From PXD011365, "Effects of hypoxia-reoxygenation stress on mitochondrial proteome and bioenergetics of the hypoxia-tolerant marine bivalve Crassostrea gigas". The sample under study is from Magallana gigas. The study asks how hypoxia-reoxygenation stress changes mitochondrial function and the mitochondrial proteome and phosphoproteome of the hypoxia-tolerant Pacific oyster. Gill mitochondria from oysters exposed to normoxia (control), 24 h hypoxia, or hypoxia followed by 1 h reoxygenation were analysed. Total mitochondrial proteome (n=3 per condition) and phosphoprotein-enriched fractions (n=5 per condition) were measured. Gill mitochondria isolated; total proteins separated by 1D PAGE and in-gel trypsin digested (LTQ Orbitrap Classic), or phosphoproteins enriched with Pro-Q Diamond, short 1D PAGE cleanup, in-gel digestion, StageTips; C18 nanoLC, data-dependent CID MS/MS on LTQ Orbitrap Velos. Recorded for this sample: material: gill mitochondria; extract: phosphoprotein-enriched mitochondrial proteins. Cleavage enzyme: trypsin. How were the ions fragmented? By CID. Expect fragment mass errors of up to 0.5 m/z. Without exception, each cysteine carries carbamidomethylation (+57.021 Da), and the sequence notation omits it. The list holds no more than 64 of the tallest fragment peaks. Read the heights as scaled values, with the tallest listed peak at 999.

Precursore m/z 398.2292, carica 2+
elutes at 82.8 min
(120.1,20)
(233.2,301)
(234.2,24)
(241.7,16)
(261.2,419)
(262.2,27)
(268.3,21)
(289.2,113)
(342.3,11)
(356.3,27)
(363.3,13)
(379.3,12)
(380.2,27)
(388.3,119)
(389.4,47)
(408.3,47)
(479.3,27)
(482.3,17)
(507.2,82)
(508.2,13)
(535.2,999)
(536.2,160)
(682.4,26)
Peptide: LFFVGGR (0.99)
Matched intensity: 92% | Precursor neutral mass: 794.444 Da | Order not fixed by the main ion series: G5-R7
Peak labels:
(120.1,20) = F immonium
(233.2,301) = a2
(234.2,24) = ?
(241.7,16) = ?
(261.2,419) = b2
(262.2,27) = ?
(268.3,21) = y5^2
(289.2,113) = y3
(342.3,11) = ?
(356.3,27) = ?
(363.3,13) = ?
(379.3,12) = ?
(380.2,27) = a3
(388.3,119) = y4
(389.4,47) = ?
(408.3,47) = b3
(479.3,27) = a4
(482.3,17) = ?
(507.2,82) = b4
(508.2,13) = b4 iso1
(535.2,999) = y5
(536.2,160) = y5 iso1
(682.4,26) = y6